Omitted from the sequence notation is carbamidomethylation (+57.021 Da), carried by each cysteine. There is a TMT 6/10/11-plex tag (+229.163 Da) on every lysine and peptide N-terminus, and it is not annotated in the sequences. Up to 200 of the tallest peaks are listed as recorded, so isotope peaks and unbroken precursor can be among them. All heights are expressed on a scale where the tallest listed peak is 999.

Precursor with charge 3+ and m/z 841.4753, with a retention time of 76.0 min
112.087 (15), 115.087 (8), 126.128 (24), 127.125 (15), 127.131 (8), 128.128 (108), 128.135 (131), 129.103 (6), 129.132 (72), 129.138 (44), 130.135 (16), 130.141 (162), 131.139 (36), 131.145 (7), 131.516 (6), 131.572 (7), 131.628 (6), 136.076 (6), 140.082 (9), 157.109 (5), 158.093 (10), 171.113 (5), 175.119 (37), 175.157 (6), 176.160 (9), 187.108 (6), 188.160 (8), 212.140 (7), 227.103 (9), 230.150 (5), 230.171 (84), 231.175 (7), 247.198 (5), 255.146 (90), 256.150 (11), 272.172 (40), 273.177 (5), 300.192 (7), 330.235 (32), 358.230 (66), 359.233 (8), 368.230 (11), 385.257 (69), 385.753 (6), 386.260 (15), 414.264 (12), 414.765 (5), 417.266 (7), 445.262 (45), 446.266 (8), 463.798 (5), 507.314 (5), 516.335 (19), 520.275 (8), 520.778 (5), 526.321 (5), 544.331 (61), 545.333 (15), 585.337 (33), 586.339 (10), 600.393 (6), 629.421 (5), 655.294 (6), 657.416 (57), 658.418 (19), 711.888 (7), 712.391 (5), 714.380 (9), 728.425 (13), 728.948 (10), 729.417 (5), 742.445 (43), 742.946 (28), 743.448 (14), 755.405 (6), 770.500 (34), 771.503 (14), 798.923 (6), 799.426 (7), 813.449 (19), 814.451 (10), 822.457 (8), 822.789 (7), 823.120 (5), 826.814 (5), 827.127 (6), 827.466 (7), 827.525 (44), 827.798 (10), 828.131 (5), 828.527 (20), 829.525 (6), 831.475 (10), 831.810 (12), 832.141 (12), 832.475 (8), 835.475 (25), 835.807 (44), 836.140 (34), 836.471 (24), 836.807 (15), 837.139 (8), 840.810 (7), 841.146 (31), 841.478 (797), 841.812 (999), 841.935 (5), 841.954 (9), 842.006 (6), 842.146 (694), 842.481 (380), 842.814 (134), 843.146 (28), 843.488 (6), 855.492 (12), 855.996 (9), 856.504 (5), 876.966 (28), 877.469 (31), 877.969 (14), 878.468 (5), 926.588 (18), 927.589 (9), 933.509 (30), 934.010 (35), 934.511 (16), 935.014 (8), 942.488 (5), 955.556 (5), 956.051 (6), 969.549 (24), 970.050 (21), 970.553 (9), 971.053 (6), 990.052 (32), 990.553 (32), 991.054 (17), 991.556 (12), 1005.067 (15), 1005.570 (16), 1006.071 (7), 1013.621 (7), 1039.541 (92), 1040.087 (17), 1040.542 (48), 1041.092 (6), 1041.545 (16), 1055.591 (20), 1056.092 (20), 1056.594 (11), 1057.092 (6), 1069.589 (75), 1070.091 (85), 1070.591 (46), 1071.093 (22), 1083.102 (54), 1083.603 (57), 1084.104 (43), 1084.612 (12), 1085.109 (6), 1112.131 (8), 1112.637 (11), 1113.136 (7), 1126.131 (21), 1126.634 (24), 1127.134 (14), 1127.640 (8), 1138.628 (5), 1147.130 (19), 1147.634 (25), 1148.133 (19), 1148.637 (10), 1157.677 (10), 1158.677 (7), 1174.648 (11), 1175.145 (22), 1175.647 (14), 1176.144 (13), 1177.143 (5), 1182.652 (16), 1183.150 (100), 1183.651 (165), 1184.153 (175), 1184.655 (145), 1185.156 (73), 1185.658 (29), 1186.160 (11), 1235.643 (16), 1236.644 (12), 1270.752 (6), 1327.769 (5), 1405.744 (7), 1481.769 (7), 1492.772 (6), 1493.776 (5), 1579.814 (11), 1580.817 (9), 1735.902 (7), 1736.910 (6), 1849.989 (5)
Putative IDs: {"QSVILGVSSGLGRPEVEAELPR": 0.99}
PTMs: only the fixed ones; Chemical formula: C107[13C]4H189N30[15N]O35; Share of listed intensity explained: 66%; Bonds covered: 21 of 21; Measured neutral mass: 2521.404 Da; Stretches of unproven order: none
Identified fragments: 175.119 [y1], 272.172 [y2], 385.257 [y3], 585.337 [y5], 714.380 [y6], 813.449 [y7], 942.488 [y8], 1039.541 [y9], 520.275 [y9++], 711.888 [y13++], 755.405 [y14++], 798.923 [y15++], 876.966 [y17++], 933.509 [y18++], 990.052 [y19++], 1083.102 [y21++], 358.230 [b1], 445.262 [b2], 544.331 [b3], 657.416 [b4], 770.500 [b5], 827.525 [b6], 926.588 [b7], 1013.621 [b8], 1157.677 [b10], 1270.752 [b11], 1327.769 [b12], 742.445 [b13++], 855.492 [b15++], 969.549 [b17++], 1005.067 [b18++], 1069.589 [b19++], 1126.131 [b20++], 1174.648 [b21++], 157.109 [y1-H2O], 158.093 [y1-NH3], 255.146 [y2-NH3], 368.230 [y3-NH3], 1235.643 [y11-NH3], 1405.744 [y13-NH3], 1492.772 [y14-NH3], 1579.814 [y15-NH3], 1735.902 [y17-NH3], 526.321 [b3-H2O], 330.235 [a1], 417.266 [a2], 516.335 [a3], 629.421 [a4], 835.475 [parent-H2O+++], 835.807 [parent-NH3+++], 841.478 [parent+++], 171.113 [int LG], 187.108 [int SV], 227.103 [int PE], 300.192 [int SVI], 655.294 [int PEVEAE], 112.087 [imm(R-NH3)], 230.171 [intact tag], 126.128 [reporter ion], 127.125 [reporter ion], 127.131 [reporter ion], 128.128 [reporter ion], 128.135 [reporter ion], 129.132 [reporter ion], 129.138 [reporter ion], 130.135 [reporter ion], 130.141 [reporter ion], 131.139 [reporter ion], 131.145 [reporter ion], 231.175 [intact tag M+1], 256.150 [y2-NH3 M+1], 273.177 [y2 M+1], 359.233 [b1 M+1], 386.260 [y3 M+1], 446.266 [b2 M+1], 520.778 [y9++ M+1], 545.333 [b3 M+1], 586.339 [y5 M+1], 658.418 [b4 M+1], 712.391 [y13++ M+1], 742.946 [b13++ M+1], 743.448 [b13++ M+2], 771.503 [b5 M+1], 799.426 [y15++ M+1], 814.451 [y7 M+1], 828.527 [b6 M+1], 829.525 [b6 M+2], 836.140 [parent-NH3+++ M+1], 836.471 [parent-NH3+++ M+2], 836.807 [parent-NH3+++ M+3], 841.812 [parent+++ M+1], 855.996 [b15++ M+1], 856.504 [b15++ M+2], 877.469 [y17++ M+1], 877.969 [y17++ M+2], 878.468 [y17++ M+3], 927.589 [b7 M+1], 934.010 [y18++ M+1], 934.511 [y18++ M+2], 935.014 [y18++ M+3], 970.050 [b17++ M+1], 970.553 [b17++ M+2], 971.053 [b17++ M+3], 990.553 [y19++ M+1], 991.054 [y19++ M+2], 991.556 [y19++ M+3], 1005.570 [b18++ M+1], 1006.071 [b18++ M+2], 1040.542 [y9 M+1], 1041.545 [y9 M+2], 1070.091 [b19++ M+1], 1070.591 [b19++ M+2], 1071.093 [b19++ M+3], 1083.603 [y21++ M+1], 1084.104 [y21++ M+2], 1084.612 [y21++ M+3], 1126.634 [b20++ M+1], 1127.134 [b20++ M+2], 1127.640 [b20++ M+3], 1158.677 [b10 M+1], 1175.145 [b21++ M+1], 1175.647 [b21++ M+2], 1176.144 [b21++ M+3], 1236.644 [y11-NH3 M+1], 1493.776 [y14-NH3 M+1], 1580.817 [y15-NH3 M+1], 1736.910 [y17-NH3 M+1]

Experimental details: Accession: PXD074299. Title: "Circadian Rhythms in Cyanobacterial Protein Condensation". Sampled organism(s): Synechococcus elongatus PCC 7942 = FACHB-805. Sample details: strain: PCC 7942; time: dawn; extract: soluble supernatant fraction. Enzyme: trypsin. Tandem mass spectra were obtained on Orbitrap Fusion Lumos by means of HCD fragmentation.